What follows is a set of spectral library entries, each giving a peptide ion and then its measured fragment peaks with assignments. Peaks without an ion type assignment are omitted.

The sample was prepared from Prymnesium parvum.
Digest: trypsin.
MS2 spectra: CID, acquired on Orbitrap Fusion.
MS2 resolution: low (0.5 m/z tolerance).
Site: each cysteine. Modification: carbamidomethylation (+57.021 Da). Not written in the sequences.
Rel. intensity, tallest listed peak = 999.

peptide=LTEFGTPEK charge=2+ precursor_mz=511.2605
187.19, 199 <a2>; 197.15, 120 <b2-H2O>; 215.18, 429 <b2>; 326.21, 207 <b3-H2O>; 344.19, 86 <b3>; 373.23, 358 <y3>
374.24, 70 <y3 13C>; 454.68, 48 <y8²⁺>; 463.26, 63 <a4>; 474.24, 123 <y4>; 491.21, 127 <b4>; 502.30, 806 <precursor-H2O²⁺>
531.30, 343 <y5>; 532.28, 99 <y5 13C>; 548.25, 60 <b5>; 631.36, 90 <b6-H2O>; 649.33, 96 <b6>; 678.39, 468 <y6>
679.38, 167 <y6 13C>; 789.44, 54 <y7-H2O>; 807.46, 999 <y7>; 808.43, 512 <y7 13C>; 908.47, 129 <y8>; 909.47, 72 <y8 13C>
Posterior probability: 99%